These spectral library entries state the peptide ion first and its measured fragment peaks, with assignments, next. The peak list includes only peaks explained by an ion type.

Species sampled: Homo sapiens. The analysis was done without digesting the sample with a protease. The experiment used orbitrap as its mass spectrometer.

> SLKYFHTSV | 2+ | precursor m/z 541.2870
110.071 50 "imm H"
120.081 32 "imm F"
136.076 53 "imm Y"
173.129 100 "a2"
201.124 11 "b2"
386.182 6 "int FHT"
425.216 18 "y4-H2O"
443.225 12 "y4"
448.199 18 "int YFH"
576.293 13 "int KYFH"
735.346 6 "y6-H2O"
748.417 12 "a6"
753.359 6 "y6"
776.411 11 "b6"
863.442 6 "y7-H2O"
881.449 11 "y7"
Match confidence: confident

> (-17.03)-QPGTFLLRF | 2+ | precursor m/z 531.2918
112.087 2 "imm R-NH3"
120.081 100 "imm F"
166.086 14 "y1"
181.097 10 "a2"
209.092 16 "b2"
305.161 5 "y2-NH3"
322.188 6 "y2"
349.151 13 "b4-H2O"
367.161 8 "b4"
418.245 3 "y3-NH3"
435.272 11 "y3"
496.219 2 "b5-H2O"
548.355 26 "y4"
695.424 21 "y5"
835.481 2 "y7-H2O"
853.492 7 "y7"
Match confidence: confident